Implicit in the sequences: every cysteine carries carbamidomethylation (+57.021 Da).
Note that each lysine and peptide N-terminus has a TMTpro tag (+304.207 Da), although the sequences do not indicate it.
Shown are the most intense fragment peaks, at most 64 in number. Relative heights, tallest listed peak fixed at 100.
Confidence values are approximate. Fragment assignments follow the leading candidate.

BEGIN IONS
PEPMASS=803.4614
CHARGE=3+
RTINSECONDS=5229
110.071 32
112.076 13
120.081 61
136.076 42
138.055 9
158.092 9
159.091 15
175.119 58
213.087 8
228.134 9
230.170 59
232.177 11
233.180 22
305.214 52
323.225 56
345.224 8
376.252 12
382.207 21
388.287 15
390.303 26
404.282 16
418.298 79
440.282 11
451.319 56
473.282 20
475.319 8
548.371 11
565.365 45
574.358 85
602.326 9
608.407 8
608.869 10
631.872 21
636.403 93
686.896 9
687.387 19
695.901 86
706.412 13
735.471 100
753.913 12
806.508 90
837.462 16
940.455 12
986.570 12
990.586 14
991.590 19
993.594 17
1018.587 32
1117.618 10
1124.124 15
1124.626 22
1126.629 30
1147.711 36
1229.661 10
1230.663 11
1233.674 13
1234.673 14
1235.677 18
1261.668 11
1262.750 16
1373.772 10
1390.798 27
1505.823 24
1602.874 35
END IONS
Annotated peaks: {"imm(F)": 120.081, "y1-NH3": 158.092, "y1": 175.119, "internal PN[+0.9840]": 213.087, "intact tag": 305.214, "y3": 345.224, "a1": 390.303, "b1": 418.298, "y4": 473.282, "b2": 565.365, "y7^2": 574.358, "y5": 602.326, "a3": 608.407, "y8^2": 631.872, "b3": 636.403, "y9-H2O^2": 686.896, "y9-NH3^2": 687.387, "y9^2": 695.901, "b4": 735.471, "b5": 806.508, "y12^2": 837.462, "a7": 990.586, "b7": 1018.587, "y7": 1147.711, "a9": 1233.674, "a9+i": 1234.673, "a9+2i": 1235.677, "b9": 1261.668, "y9-NH3": 1373.772, "y9": 1390.798, "y10": 1505.823, "y11": 1602.874}
ID: LFAVAPN[+0.9840]QN[+0.9840]LKEQGLR, probability 0.99
Molecular formula: C96[13C]14H180N24[15N]4O31 | Theoretical neutral mass: 2407.3720 Da | Mass error: -4.0 ppm | Share of listed intensity explained: 64% | Cleavages seen: 13 of 15 | Order not shown by the fragments: L10-K11, G14-L15

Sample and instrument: The sample analysed here came from Homo sapiens. Protein cleavage by trypsin. The fragmentation method was HCD, and the measurements were made on Orbitrap Exploris 480.